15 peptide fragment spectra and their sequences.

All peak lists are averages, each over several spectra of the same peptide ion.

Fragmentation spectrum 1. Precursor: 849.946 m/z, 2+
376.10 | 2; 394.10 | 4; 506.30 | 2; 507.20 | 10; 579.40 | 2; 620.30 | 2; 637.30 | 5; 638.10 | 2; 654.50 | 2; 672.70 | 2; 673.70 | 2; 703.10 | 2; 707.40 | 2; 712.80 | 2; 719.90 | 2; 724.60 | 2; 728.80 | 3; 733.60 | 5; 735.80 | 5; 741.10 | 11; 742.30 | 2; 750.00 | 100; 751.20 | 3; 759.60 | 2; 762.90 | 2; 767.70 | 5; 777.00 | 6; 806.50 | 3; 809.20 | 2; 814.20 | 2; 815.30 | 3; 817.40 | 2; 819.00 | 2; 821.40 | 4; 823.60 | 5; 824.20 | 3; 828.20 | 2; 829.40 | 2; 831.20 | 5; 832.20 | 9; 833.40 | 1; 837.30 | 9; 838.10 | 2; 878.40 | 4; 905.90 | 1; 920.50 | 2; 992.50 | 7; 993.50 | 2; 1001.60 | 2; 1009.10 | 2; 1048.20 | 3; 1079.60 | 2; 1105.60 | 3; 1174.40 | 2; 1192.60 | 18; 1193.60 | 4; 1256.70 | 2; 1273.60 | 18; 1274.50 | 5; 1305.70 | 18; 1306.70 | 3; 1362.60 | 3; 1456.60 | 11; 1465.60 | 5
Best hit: SLPQPQKVNSILGCSQ
Certainty: 0.99
Could also be: none found
Cleavages seen: 10 of 15
Organism: Rattus norvegicus
Marked peaks: 376.10 y4-H2O, 394.10 y4, 507.20 y5, 620.30 y6, 637.30 y12^2+, 741.10 y14-H2O^2+, 750.00 y14^2+, 806.50 y15^2+, 821.40 y8, 878.40 b8, 992.50 b9, 993.50 b9 isotope, 1079.60 b10, 1192.60 b11, 1193.60 b11 isotope, 1273.60 y12, 1274.50 y12 isotope, 1305.70 b12, 1306.70 b12 isotope, 1362.60 b13, 1465.60 b14

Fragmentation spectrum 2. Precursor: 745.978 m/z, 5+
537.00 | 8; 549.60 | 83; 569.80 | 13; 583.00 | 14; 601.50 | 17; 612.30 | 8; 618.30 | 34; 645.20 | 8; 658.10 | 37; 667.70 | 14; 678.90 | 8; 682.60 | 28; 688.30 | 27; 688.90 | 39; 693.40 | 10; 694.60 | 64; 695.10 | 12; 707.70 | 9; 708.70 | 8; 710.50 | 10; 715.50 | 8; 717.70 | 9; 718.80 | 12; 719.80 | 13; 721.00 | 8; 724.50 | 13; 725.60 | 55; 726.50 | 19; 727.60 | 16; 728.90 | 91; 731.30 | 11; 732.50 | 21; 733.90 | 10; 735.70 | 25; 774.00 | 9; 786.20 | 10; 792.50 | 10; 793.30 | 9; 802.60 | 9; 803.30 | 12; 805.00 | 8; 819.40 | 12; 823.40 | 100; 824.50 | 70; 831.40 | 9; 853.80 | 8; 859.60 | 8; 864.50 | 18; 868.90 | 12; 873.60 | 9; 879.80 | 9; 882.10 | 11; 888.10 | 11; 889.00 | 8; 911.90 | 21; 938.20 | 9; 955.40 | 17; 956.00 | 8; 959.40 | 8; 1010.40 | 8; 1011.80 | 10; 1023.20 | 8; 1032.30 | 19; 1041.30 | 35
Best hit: VHPLHDFILELYQTGSTEPVDVPPELC(+57.02)HGIQGK
Certainty: 0.99
Could also be: none found
Cleavages seen: 7 of 32
Marked peaks: 537.00 b9^2+, 601.50 b10^2+, 658.10 b11^2+, 694.60 b18^3+, 725.60 y13^2+, 823.40 y15^2+, 888.10 y16^2+, 959.40 b8, 1041.30 b18^2+ or y9

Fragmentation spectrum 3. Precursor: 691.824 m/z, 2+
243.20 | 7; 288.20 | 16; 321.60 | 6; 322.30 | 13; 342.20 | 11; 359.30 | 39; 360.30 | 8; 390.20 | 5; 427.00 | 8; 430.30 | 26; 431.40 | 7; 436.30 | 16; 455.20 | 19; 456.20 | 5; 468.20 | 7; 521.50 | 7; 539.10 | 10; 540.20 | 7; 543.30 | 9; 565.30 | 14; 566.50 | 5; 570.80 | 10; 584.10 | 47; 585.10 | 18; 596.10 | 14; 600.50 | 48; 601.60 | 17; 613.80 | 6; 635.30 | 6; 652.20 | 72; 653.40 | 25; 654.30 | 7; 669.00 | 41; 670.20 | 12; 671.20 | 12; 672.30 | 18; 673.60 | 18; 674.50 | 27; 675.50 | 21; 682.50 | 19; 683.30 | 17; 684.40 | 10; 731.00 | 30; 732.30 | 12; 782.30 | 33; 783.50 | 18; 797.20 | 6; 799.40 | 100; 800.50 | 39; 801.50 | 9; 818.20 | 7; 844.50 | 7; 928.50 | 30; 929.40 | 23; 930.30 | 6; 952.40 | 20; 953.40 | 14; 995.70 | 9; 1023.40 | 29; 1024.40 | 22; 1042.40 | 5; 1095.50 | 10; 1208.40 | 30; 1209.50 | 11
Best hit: Q(-17.03)MVLEFSENFR
Certainty: 0.99
Could also be: none found
Cleavages seen: 9 of 10
Marked peaks: 243.20 b2, 322.30 y2, 342.20 b3, 427.00 a4, 436.30 y3, 455.20 b4, 456.20 b4 isotope, 521.50 y8^2+, 565.30 y4, 570.80 y9^2+, 584.10 b5, 585.10 b5 isotope, 635.30 y5-NH3, 652.20 y5, 782.30 y6-NH3, 799.40 y6, 800.50 y6 isotope, 818.20 b7, 928.50 y7, 1023.40 y8-H2O, 1024.40 y8-H2O isotope, 1208.40 b10, 1209.50 b10 isotope

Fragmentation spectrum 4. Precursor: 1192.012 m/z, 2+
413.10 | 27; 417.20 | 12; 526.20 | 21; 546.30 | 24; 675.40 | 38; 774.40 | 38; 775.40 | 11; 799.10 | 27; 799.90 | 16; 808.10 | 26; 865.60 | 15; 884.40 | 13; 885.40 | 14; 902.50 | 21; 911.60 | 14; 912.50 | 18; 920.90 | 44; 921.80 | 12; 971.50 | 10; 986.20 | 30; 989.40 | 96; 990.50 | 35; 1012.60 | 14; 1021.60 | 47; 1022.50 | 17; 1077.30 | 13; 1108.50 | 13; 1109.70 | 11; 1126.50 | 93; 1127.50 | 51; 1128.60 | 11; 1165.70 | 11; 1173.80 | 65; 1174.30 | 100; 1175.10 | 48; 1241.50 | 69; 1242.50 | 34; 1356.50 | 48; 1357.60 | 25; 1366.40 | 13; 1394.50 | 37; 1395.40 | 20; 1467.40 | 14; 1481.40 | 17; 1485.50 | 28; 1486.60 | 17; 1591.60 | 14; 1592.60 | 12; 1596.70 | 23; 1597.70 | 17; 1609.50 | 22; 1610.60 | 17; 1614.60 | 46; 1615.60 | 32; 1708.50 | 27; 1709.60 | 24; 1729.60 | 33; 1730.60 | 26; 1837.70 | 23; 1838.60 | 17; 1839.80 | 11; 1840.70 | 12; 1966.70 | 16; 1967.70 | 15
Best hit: Q(-17.03)TEALQDEEDDHSQVEELER
Certainty: 0.99
Could also be: none found
Cleavages seen: 15 of 19
Marked peaks: 413.10 b4, 417.20 y3, 526.20 b5, 546.30 y4, 675.40 y5, 774.40 y6, 775.40 y6 isotope, 808.10 y13^2+, 865.60 y14^2+, 884.40 y7-H2O, 885.40 y7-NH3, 902.50 y7, 971.50 y8-H2O, 986.20 y16^2+, 989.40 y8, 990.50 y8 isotope, 1012.60 y17-H2O^2+, 1021.60 y17^2+, 1108.50 y9-H2O, 1109.70 y9-H2O isotope, 1126.50 y9, 1127.50 y9 isotope, 1241.50 y10, 1242.50 y10 isotope, 1356.50 y11, 1357.60 y11 isotope, 1394.50 b12, 1395.40 b12 isotope, 1481.40 b13, 1485.50 y12, 1486.60 y12 isotope, 1591.60 b14-H2O, 1592.60 b14-H2O isotope, 1596.70 y13-H2O, 1597.70 y13-H2O isotope, 1609.50 b14, 1610.60 b14 isotope, 1614.60 y13, 1615.60 y13 isotope, 1708.50 b15, 1709.60 b15 isotope, 1729.60 y14, 1730.60 y14 isotope, 1837.70 b16, 1838.60 b16 isotope, 1966.70 b17, 1967.70 b17 isotope

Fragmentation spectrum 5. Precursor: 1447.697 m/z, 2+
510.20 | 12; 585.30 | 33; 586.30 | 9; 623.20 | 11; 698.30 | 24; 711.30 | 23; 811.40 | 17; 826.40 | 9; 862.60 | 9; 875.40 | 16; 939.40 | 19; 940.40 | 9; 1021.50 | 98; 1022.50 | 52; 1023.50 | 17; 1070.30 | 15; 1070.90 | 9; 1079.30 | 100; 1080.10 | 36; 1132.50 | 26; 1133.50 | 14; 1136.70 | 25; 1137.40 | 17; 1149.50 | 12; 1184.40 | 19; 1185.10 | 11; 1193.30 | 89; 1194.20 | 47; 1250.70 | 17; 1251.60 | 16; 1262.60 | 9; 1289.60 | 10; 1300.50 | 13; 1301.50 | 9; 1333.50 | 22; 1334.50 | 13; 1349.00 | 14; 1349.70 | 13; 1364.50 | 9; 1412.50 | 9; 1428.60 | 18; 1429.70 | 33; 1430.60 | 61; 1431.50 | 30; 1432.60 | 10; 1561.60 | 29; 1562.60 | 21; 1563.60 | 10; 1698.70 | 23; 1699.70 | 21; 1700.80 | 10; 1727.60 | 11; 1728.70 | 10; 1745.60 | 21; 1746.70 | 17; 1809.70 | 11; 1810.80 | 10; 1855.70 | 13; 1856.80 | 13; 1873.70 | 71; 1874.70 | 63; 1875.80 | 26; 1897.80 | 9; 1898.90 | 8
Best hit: Q(-17.03)SPVDIDTGTAQHDPSLQPLLIC(+57.02)YDK
Certainty: 0.99
Could also be: none found
Cleavages seen: 14 of 25
Organism: Rattus norvegicus
Marked peaks: 510.20 b5, 585.30 y4, 586.30 y4 isotope, 623.20 b6, 698.30 y5, 811.40 y6, 1021.50 y8, 1022.50 y8 isotope, 1079.30 y19^2+, 1132.50 y9-NH3, 1133.50 y9-NH3 isotope, 1136.70 y20^2+, 1149.50 y9, 1193.30 y21^2+, 1250.70 y22^2+, 1262.60 y10, 1333.50 b13, 1334.50 b13 isotope, 1349.70 y11, 1428.60 y12-H2O, 1429.70 y12-NH3, 1430.60 b14-H2O, 1431.50 b14-H2O isotope, 1561.60 y13, 1562.60 y13 isotope, 1698.70 y14, 1699.70 y14 isotope, 1727.60 b17-H2O, 1745.60 b17, 1746.70 b17 isotope, 1809.70 y15-NH3, 1810.80 y15-NH3 isotope, 1855.70 b18-H2O, 1856.80 b18-H2O isotope, 1873.70 b18, 1874.70 b18 isotope, 1897.80 y16, 1898.90 y16 isotope

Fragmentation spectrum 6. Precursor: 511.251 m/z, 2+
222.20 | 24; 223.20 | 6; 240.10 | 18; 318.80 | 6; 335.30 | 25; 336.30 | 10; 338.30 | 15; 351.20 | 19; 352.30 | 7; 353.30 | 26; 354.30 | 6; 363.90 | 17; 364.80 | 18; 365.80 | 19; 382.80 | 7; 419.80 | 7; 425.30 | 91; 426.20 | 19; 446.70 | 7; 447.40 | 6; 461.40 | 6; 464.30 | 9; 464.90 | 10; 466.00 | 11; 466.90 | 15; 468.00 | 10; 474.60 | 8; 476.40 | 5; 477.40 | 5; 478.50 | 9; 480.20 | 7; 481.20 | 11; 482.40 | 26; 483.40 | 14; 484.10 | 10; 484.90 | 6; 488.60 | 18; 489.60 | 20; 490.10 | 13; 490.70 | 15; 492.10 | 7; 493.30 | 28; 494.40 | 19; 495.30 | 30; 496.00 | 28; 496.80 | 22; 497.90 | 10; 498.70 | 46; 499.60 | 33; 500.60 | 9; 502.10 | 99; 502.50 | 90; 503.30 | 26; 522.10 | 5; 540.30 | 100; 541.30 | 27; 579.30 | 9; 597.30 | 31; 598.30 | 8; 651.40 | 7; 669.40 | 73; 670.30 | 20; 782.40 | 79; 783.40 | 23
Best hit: Q(-17.03)KLEDSYR
Certainty: 0.99
Could also be: none found
Cleavages seen: 5 of 7
Organism: Rattus norvegicus
Marked peaks: 222.20 b2-H2O, 240.10 b2, 335.30 b3-H2O, 338.30 y2, 353.30 b3, 354.30 b3 isotope, 382.80 y6-H2O^2+, 425.30 y3, 426.20 y3 isotope, 464.30 b4-H2O, 482.40 b4, 502.10 parent-H2O^2+, 540.30 y4, 541.30 y4 isotope, 579.30 b5-H2O, 597.30 b5, 598.30 b5 isotope, 651.40 y5-H2O, 669.40 y5, 670.30 y5 isotope, 782.40 y6, 783.40 y6 isotope

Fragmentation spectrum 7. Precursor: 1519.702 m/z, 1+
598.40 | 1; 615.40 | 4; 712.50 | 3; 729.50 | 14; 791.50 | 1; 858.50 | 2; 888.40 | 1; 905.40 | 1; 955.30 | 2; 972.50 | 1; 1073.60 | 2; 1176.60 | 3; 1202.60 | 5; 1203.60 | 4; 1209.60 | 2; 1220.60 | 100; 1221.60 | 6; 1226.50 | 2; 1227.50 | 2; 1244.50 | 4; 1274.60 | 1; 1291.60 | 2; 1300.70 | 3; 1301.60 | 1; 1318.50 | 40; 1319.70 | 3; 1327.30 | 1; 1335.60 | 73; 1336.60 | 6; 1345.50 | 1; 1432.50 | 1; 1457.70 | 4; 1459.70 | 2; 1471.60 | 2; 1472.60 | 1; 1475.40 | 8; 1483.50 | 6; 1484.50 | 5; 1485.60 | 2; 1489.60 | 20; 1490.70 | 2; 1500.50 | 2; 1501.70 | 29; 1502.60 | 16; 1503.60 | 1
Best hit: SPDFTNENPLETR
Certainty: 0.99
Could also be: none found
Cleavages seen: 4 of 12
Organism: Rattus norvegicus
Marked peaks: 615.40 y5, 729.50 y6, 1220.60 y10, 1221.60 y10 isotope, 1318.50 y11-NH3, 1319.70 y11-NH3 isotope, 1335.60 y11, 1336.60 y11 isotope, 1501.70 parent-H2O

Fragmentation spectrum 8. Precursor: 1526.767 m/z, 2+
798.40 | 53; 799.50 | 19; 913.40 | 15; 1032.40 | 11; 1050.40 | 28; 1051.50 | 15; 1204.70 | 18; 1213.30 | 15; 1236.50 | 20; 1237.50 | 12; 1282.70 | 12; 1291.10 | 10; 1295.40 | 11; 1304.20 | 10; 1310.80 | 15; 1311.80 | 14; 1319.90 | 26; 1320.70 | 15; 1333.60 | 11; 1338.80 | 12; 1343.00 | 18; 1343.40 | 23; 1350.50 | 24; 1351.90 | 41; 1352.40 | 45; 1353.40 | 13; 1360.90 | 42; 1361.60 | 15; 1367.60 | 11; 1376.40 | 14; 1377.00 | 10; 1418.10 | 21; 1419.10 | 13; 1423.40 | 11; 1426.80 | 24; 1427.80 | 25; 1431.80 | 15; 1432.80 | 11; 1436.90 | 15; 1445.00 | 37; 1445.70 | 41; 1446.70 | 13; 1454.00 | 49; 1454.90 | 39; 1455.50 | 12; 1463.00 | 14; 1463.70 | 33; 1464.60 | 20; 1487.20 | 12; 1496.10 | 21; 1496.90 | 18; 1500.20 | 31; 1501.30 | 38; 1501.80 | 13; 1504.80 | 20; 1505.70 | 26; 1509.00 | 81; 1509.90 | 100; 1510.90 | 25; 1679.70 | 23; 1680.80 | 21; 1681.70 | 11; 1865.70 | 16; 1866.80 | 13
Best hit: TVTLGGVFQLGNWSELNSVHDHNTIWK
Certainty: 0.99
Could also be: none found
Cleavages seen: 16 of 26
Organism: Rattus norvegicus
Marked peaks: 798.40 y6, 799.50 y6 isotope, 913.40 y7, 1032.40 y8-H2O, 1050.40 y8, 1051.50 y8 isotope, 1213.30 y20^2+, 1236.50 y10, 1237.50 y10 isotope, 1291.10 y22^2+, 1304.20 b24^2+, 1319.90 y23^2+, 1333.60 y11-NH3, 1350.50 y11, 1360.90 b25^2+, 1376.40 y24^2+, 1426.80 y25^2+, 1454.00 b26^2+, 1463.70 y12, 1464.60 y12 isotope, 1679.70 y14, 1680.80 y14 isotope, 1865.70 y15, 1866.80 y15 isotope

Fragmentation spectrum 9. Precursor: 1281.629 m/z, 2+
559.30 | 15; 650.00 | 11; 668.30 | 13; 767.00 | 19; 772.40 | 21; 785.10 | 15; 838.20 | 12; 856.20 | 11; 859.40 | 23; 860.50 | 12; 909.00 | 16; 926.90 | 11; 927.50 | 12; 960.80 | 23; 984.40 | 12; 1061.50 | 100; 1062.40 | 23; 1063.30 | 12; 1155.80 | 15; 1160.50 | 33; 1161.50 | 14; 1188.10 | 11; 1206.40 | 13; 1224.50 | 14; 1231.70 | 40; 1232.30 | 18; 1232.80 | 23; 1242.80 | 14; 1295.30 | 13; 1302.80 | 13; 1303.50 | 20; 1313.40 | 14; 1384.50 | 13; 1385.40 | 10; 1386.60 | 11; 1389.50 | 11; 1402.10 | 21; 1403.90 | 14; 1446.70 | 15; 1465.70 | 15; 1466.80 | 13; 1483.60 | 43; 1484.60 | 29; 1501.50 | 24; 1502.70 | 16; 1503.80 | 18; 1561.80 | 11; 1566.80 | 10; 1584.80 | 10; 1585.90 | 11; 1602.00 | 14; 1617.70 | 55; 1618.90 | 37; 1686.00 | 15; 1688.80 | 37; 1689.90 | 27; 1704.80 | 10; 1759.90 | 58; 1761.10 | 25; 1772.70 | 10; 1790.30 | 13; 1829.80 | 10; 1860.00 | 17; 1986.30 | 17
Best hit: STAGTGASAVAAGGGGSAAVTTSGGVGAGAGAR
Certainty: 0.90
Could also be: none found
Cleavages seen: 13 of 32
Organism: Rattus norvegicus
Marked peaks: 559.30 y7, 772.40 y10, 856.20 b11-H2O, 859.40 y11, 860.50 y11 isotope, 927.50 b12-H2O, 984.40 b13-H2O, 1061.50 y13, 1062.40 y13 isotope, 1160.50 y14, 1161.50 y14 isotope, 1231.70 y15, 1302.80 y16, 1384.50 b19-H2O, 1385.40 b19-H2O isotope, 1389.50 y17, 1446.70 y18, 1483.60 b20-H2O, 1484.60 b20-H2O isotope, 1501.50 b20, 1502.70 b20 isotope, 1503.80 y19, 1584.80 b21-H2O, 1585.90 b21-H2O isotope, 1617.70 y21, 1688.80 y22, 1689.90 y22 isotope, 1759.90 y23, 1761.10 y23 isotope, 1772.70 b23-H2O, 1829.80 b24-H2O

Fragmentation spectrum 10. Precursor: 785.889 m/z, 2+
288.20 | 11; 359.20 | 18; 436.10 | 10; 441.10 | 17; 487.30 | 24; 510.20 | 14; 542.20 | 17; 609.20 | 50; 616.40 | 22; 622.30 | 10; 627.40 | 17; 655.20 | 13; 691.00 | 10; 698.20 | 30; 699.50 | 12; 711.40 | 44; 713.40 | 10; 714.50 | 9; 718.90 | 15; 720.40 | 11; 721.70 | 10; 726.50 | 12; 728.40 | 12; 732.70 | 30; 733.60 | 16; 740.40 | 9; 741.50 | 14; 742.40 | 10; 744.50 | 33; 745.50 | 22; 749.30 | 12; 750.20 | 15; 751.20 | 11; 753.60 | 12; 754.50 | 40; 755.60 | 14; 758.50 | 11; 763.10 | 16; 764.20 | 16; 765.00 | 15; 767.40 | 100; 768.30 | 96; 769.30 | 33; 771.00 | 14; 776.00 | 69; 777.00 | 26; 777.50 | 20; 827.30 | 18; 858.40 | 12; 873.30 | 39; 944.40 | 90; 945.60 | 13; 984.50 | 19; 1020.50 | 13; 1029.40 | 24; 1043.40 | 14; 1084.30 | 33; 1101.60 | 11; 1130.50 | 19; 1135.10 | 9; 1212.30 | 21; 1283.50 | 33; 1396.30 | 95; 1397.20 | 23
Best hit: Q(-17.03)SELSVAEQEQALR
Certainty: 0.99
Could also be: none found
Cleavages seen: 10 of 13
Organism: Rattus norvegicus
Marked peaks: 288.20 y2, 359.20 y3, 441.10 b4, 487.30 y4, 510.20 b5-H2O, 609.20 b6-H2O, 616.40 y5, 622.30 y11^2+, 627.40 b6, 698.20 b7, 744.50 y6, 827.30 b8, 873.30 y7, 944.40 y8, 945.60 y8 isotope, 1043.40 y9, 1084.30 b10, 1130.50 y10, 1212.30 b11, 1283.50 b12

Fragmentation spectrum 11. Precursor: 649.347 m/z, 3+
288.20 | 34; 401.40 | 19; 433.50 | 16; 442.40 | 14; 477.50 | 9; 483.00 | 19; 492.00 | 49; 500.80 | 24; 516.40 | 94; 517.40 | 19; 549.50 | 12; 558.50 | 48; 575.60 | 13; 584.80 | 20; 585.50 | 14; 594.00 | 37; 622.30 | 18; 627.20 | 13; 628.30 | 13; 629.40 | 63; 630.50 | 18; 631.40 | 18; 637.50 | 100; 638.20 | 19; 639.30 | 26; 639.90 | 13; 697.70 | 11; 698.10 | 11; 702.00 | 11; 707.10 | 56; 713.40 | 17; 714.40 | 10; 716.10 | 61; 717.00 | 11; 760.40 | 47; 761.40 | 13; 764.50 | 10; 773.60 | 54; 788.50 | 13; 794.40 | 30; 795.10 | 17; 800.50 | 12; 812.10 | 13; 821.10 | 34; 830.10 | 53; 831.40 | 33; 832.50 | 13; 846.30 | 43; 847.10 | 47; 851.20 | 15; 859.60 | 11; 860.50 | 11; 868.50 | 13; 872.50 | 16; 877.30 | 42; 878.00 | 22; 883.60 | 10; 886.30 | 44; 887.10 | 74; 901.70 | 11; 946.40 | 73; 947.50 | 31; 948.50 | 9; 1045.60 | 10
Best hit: TGKTPEVSTVDAMLDLIR
Certainty: 0.99
Could also be: none found
Cleavages seen: 11 of 17
Organism: Rattus norvegicus
Marked peaks: 288.20 y2, 401.40 y3, 442.40 b9-H2O^2+, 500.80 b10^2+, 516.40 y4, 517.40 y4 isotope, 558.50 b11^2+, 584.80 b12-H2O^2+, 594.00 b12^2+, 629.40 y5, 630.50 y5 isotope, 713.40 b7, 714.40 b7 isotope, 716.10 b14^2+, 760.40 y6, 761.40 y6 isotope, 764.50 b15-H2O^2+, 773.60 b15^2+, 800.50 b8, 830.10 b16^2+, 831.40 y7, 832.50 y7 isotope, 886.30 b17^2+, 946.40 y8, 947.50 y8 isotope, 1045.60 y9

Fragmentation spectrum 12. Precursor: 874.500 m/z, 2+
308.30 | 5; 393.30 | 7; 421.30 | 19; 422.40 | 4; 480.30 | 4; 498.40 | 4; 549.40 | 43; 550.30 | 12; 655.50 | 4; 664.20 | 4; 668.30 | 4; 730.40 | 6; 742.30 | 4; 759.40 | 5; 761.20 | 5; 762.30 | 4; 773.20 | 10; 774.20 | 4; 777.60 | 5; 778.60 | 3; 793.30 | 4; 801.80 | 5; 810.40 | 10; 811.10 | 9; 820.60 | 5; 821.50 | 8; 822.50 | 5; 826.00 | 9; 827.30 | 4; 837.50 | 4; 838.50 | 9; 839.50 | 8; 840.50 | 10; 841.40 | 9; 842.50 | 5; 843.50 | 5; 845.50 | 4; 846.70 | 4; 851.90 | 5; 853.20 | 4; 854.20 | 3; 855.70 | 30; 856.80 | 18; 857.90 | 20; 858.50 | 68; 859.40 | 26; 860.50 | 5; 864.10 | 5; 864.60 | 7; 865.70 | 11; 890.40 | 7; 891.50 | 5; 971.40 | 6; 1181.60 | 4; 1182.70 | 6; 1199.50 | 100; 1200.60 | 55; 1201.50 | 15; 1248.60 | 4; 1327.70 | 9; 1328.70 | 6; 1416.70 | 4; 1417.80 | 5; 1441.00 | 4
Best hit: PPILKPMLPPNAFQGK
Certainty: 0.99
Could also be: none found
Cleavages seen: 8 of 15
Organism: Rattus norvegicus
Marked peaks: 308.30 b3, 393.30 a4, 421.30 b4, 422.40 b4 isotope, 549.40 b5, 550.30 y5, 759.40 b7-H2O, 773.20 b14^2+, 826.00 y15^2+, 858.50 y8, 859.40 y8 isotope, 865.70 parent-H2O^2+, 1199.50 y11, 1200.60 y11 isotope, 1327.70 y12, 1328.70 y12 isotope, 1416.70 b13

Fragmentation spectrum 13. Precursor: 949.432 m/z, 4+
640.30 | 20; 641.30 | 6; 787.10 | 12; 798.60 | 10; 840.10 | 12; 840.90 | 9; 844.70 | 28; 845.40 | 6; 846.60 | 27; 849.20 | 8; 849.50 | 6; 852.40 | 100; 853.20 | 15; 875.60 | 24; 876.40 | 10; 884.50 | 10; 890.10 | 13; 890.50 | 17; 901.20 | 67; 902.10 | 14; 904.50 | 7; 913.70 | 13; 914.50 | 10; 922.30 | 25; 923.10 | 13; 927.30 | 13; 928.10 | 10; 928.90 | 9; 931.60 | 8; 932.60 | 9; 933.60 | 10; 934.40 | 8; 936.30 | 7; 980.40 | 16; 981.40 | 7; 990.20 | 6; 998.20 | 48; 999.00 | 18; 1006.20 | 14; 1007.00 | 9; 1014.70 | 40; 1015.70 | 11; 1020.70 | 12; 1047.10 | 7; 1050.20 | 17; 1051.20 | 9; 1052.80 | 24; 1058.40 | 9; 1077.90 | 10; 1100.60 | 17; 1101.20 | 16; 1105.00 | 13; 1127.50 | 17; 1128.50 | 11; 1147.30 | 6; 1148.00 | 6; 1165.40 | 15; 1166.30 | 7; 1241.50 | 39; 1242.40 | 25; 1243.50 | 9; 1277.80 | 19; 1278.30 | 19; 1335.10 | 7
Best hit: Q(-17.03)GWERPGWFNPQETAQVLDYDYYGAYGHQAHK
Certainty: 0.90
Could also be: none found
Cleavages seen: 8 of 31
Organism: Rattus norvegicus
Marked peaks: 640.30 b5, 641.30 b5 isotope, 798.60 b13^2+, 849.20 b14^2+, 852.40 y22^3+, 901.20 y15^2+, 980.40 b8, 981.40 b8 isotope, 998.20 b17^2+, 1014.70 y17^2+, 1050.20 y18^2+, 1100.60 y19^2+, 1127.50 b9, 1128.50 b9 isotope, 1241.50 b10, 1242.40 b10 isotope, 1277.80 y22^2+, 1335.10 y23^2+

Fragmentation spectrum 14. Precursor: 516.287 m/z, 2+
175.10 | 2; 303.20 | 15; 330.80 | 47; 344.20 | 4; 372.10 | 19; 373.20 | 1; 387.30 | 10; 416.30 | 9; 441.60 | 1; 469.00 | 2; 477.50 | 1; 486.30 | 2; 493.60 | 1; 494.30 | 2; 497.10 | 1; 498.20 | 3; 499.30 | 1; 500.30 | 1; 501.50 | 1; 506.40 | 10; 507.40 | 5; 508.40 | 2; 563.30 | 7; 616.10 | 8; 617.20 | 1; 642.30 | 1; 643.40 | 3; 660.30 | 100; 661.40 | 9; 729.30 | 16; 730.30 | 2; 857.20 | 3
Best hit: Q(-17.03)FLPFLQR
Certainty: 0.99
Could also be: none found
Cleavages seen: 6 of 7
Organism: Rattus norvegicus
Marked peaks: 175.10 y1, 303.20 y2, 330.80 y5^2+, 344.20 a3, 372.10 b3, 373.20 b3 isotope, 387.30 y6^2+, 416.30 y3, 563.30 y4, 616.10 b5, 617.20 b5 isotope, 643.40 y5-NH3, 660.30 y5, 661.40 y5 isotope, 729.30 b6, 730.30 b6 isotope, 857.20 b7

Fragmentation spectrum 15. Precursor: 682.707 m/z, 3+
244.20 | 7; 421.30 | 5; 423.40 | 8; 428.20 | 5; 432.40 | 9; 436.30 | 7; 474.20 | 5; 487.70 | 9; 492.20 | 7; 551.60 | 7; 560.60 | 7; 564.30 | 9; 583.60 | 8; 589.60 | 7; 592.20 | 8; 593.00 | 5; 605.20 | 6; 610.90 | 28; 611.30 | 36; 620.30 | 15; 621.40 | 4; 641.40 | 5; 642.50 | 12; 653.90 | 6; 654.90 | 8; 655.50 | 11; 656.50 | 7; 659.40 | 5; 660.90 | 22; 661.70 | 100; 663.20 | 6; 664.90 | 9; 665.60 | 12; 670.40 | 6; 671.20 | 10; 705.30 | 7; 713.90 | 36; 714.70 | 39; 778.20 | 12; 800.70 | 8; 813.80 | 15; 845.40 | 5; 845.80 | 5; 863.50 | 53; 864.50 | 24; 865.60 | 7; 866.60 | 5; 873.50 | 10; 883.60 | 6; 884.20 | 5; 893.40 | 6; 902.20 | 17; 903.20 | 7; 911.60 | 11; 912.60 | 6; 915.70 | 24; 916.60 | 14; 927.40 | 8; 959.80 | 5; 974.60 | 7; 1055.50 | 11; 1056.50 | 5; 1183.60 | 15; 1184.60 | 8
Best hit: SEGM(+15.99)AKPPLQQPSPKPIPK
Certainty: 0.99
Could also be: none found
Cleavages seen: 9 of 18
Organism: Rattus norvegicus
Marked peaks: 244.20 y2, 421.30 b4, 432.40 y8^2+, 436.30 y4-H2O, 474.20 b5-H2O, 492.20 b5, 560.60 y10^2+, 564.30 y5-H2O or b16^3+, 592.20 b11^2+ or a6, 610.90 y17^3+, 620.30 b6, 621.40 b6 isotope, 665.60 y12^2+, 713.90 y13^2+, 778.20 y14^2+, 813.80 y15^2+, 863.50 y8, 864.50 y8 isotope, 902.20 b17^2+, 915.70 y17^2+, 927.40 b9, 974.60 y9-NH3, 1055.50 b10, 1056.50 b10 isotope, 1183.60 b11, 1184.60 b11 isotope

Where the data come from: The sample was taken from Rattus norvegicus. The spectra were recorded with CID fragmentation. The fragment scans are low resolution (about ±0.5 m/z).